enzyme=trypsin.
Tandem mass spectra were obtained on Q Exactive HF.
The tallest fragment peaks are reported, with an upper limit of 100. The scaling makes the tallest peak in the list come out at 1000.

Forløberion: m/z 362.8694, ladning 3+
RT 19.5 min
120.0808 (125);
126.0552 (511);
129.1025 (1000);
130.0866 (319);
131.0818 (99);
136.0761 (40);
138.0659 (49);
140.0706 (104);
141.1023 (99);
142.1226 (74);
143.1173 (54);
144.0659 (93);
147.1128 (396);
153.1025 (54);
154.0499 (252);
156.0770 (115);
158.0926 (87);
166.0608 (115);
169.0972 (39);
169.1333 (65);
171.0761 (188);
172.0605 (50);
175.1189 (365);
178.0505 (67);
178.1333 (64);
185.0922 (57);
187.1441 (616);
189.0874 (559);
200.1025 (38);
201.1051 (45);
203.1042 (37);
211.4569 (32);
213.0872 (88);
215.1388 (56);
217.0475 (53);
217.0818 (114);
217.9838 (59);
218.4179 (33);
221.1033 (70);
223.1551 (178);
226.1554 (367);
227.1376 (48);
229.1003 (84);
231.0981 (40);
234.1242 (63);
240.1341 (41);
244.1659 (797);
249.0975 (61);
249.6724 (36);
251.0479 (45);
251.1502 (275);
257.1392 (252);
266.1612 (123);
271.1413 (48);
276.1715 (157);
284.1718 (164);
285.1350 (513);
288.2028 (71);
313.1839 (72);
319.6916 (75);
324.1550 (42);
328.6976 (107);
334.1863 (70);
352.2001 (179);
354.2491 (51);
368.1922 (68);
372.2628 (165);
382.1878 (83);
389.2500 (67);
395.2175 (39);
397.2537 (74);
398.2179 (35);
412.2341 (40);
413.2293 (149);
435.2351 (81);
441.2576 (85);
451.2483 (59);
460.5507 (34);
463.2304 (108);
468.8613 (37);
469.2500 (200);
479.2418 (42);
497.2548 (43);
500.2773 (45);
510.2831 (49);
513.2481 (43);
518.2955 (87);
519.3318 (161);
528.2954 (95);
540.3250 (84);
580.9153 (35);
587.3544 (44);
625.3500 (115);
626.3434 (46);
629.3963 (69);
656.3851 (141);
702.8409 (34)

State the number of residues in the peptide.
9 amino acid residues.

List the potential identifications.
1) SETIHFKPK (99%)

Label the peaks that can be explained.
129.1025 → y1-H2O
244.1659 → y2
189.0874 → a2
147.1128 → y1
226.1554 → y2-H2O
130.0866 → y1-NH3
352.2001 → int(TIH)
372.2628 → y3
519.3318 → y4
413.2293 → int(HFK)
656.3851 → y5
120.0808 → imm. F
217.0818 → b2
328.6976 → y5^2
334.1863 → int(TIH-H2O)
354.2491 → y3-H2O
510.2831 → int(HFKP)
227.1376 → y2-NH3
500.2773 → y8^2
398.2179 → int(IHF)

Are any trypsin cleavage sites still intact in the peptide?
No missed sites.

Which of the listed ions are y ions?
y1, y2, y3, y4, y5 and y8.

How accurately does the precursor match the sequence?
The theoretical value, m/z 362.8696, yields a relative error of -0.5 ppm.